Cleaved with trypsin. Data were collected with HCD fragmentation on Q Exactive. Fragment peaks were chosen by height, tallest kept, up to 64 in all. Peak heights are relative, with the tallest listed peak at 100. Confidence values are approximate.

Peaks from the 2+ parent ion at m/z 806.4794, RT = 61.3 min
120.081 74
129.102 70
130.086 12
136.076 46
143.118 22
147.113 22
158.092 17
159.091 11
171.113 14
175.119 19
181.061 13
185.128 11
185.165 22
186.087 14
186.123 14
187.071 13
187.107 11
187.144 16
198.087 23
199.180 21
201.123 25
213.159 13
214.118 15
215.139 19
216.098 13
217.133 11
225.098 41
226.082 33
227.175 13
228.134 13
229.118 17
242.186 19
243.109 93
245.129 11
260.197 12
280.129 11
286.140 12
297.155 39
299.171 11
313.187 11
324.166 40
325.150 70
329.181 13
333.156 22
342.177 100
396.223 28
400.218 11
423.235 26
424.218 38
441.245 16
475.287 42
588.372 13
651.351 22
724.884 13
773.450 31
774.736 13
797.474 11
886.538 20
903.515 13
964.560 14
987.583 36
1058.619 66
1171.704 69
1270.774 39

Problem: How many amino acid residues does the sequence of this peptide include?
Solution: Number of residues: 15.

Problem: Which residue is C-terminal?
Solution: Lysine (K)

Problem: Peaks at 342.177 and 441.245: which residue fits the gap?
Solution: It works out to 99.068, which fits valine (V) (residue mass 99.068).

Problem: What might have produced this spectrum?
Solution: QNVVLATINALSQLK
Match probability: 99%

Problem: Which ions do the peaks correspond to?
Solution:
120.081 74 ?
129.102 70 y1-H2O
130.086 12 y1-NH3
136.076 46 ?
143.118 22 ?
147.113 22 y1
158.092 17 internal NA-CO
159.091 11 ?
171.113 14 ?
175.119 19 ?
181.061 13 ?
185.128 11 internal LA
185.165 22 internal VL-CO
186.087 14 internal NA
186.123 14 internal NV-CO
187.071 13 ?
187.107 11 ?
187.144 16 internal TI-CO
198.087 23 internal SQ-H2O
199.180 21 ?
201.123 25 internal LS
213.159 13 internal VL
214.118 15 internal NV
215.139 19 internal TI
216.098 13 internal SQ
217.133 11 ?
225.098 41 b2-H2O
226.082 33 b2-NH3
227.175 13 ?
228.134 13 internal IN
229.118 17 ?
242.186 19 y2-H2O
243.109 93 b2
245.129 11 ?
260.197 12 y2
280.129 11 ?
286.140 12 ?
297.155 39 ?
299.171 11 internal INA
313.187 11 internal NVV
324.166 40 b3-H2O
325.150 70 b3-NH3
329.181 13 internal TIN
333.156 22 ?
342.177 100 b3
396.223 28 ?
400.218 11 internal ATIN
423.235 26 b4-H2O
424.218 38 b4-NH3
441.245 16 b4
475.287 42 y4
588.372 13 y5
651.351 22 ?
724.884 13 ?
773.450 31 y7
774.736 13 ?
797.474 11 prec-H2O²⁺
886.538 20 y8
903.515 13 ?
964.560 14 ?
987.583 36 y9
1058.619 66 y10
1171.704 69 y11
1270.774 39 y12

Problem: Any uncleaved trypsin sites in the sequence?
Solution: No missed cleavages.

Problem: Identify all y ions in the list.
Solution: y1, y2, y4, y5, y7, y8, y9, y10, y11 and y12.

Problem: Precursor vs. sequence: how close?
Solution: The calculated value is m/z 806.4751, and the resulting error is +5.4 ppm.

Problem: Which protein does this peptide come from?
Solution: Small ribosomal subunit protein uS5 (rpsE, C7GCY7), residues 137 to 151.